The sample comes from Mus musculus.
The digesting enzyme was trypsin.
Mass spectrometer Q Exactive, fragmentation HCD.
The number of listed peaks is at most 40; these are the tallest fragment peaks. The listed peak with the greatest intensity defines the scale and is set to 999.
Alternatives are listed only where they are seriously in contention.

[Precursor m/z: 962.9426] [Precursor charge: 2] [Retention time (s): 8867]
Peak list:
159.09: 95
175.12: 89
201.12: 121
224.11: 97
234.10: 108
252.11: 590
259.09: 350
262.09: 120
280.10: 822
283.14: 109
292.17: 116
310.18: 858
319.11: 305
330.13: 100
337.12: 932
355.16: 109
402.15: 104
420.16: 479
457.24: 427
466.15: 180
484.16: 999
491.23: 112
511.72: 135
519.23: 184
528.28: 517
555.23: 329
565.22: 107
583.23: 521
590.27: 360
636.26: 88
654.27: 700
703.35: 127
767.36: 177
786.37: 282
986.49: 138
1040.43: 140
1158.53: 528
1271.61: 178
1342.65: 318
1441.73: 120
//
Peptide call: [Formyl]-NHGM[Oxidation]VALGDTVEEAFYK (0.90)
Elemental formula: C84H125N21O29S
Calculated monoisotopic mass: 1923.8673 Da
Error: +1.7 ppm
Explained intensity: 93%
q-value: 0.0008
Source protein: Beta-adducin (Add2, Q9QYB8)
Protein positions: 289-305
Residues the ladder does not order: N1-H2, G8-D9, Y16-K17
Explained peaks:
310.18  y2+
457.24  y3+
528.28  y4+
786.37  y6+
986.49  y8+
1158.53  y10+
1271.61  y11+
1342.65  y12+
1441.73  y13+
280.10  b2+
337.12  b3+
484.16  b4+
583.23  b5+
654.27  b6+
767.36  b7+
1040.43  b10+
292.17  y2-H2O+
262.09  b2-H2O+
319.11  b3-H2O+
420.16  b4-CH4SO+
466.15  b4-H2O+
519.23  b5-CH4SO+
565.22  b5-H2O+
590.27  b6-CH4SO+
636.26  b6-H2O+
703.35  b7-CH4SO+
511.72  b10-H2O++
252.11  a2+
555.23  a5+
201.12  internal-TV
259.09  internal-EE
330.13  internal-EEA